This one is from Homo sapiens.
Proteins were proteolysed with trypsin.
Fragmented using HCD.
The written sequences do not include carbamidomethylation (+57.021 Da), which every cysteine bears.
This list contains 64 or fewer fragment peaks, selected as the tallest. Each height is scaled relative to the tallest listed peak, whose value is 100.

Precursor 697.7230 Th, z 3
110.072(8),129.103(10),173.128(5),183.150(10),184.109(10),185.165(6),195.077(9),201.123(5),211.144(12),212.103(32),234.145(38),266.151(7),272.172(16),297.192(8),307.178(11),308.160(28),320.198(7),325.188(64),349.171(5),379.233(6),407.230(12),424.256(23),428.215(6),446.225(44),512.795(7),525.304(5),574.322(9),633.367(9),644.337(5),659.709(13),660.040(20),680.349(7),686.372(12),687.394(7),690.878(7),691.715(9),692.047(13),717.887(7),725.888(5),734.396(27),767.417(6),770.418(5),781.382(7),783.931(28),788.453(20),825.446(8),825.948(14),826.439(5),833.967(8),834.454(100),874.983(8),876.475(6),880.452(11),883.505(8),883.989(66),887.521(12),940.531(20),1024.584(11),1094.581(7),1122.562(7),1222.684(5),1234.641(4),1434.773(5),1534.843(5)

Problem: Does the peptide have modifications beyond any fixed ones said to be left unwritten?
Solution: Yes, it bears deamidation on N17.

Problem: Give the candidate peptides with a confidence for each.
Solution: NPLVTVSDLQHVTLKPN[Deamidated]SK
Probability: 99%
Lower-ranked matches: none

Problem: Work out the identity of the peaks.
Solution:
mz,ion
110.072,immonium H
129.103,y1-H2O
173.128,internal VT-CO
183.150,internal PL-CO
184.109,a2
195.077,b2-NH3
201.123,internal VT
211.144,internal PL
212.103,b2
234.145,y2
297.192,a3
307.178,b3-H2O
308.160,b3-NH3
325.188,b3
349.171,y3
407.230,b4-NH3
424.256,b4
428.215,y4-H2O
446.225,y4
512.795,y9++
525.304,b5
574.322,y5
633.367,y11++
659.709,y18+++
660.040,y18+++ iso1
690.878,y12++
691.715,parent-H2O+++
692.047,parent-NH3+++
725.888,y13-NH3++
734.396,y13++
783.931,y14++
788.453,y7
825.446,y15-H2O++
825.948,y15-NH3++
826.439,b8
834.454,y15++
874.983,y16-H2O++
883.989,y16++
887.521,y8
940.531,y17++
1024.584,y9